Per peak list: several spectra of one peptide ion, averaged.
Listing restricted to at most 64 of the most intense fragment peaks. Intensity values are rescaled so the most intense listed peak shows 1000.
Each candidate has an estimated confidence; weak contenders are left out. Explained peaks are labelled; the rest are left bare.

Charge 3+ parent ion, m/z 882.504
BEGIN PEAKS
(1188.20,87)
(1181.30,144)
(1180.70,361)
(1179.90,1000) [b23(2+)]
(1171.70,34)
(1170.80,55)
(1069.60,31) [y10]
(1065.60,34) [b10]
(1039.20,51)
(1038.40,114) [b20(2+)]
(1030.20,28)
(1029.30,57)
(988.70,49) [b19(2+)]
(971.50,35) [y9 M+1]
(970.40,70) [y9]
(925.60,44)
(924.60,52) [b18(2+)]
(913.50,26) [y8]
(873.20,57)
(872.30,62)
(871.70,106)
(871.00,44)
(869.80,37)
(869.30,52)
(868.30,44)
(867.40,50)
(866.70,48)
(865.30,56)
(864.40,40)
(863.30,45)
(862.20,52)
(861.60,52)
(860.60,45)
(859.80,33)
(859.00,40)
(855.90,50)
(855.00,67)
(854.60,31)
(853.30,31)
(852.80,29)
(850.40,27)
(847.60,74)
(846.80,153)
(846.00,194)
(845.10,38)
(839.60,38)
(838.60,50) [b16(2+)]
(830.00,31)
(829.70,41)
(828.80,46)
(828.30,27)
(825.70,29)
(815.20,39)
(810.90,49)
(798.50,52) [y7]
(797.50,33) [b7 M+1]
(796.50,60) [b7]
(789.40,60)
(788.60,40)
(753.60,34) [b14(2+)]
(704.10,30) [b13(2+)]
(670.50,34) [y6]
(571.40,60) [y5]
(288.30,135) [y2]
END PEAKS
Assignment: IKARDIVPGDIVEVAVGDKVPADIR (confidence 90%)
Theoretical neutral mass: 2644.4912 Da; Intensity explained: 40%; Organism: Rattus norvegicus; Residues the ladder does not order: I1-V7, P8-D10, I11-E13, P21-D23, I24-R25

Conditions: This one is from Rattus norvegicus. Fragmented using CID. Low-resolution MS/MS; allow 0.5 m/z on fragment masses.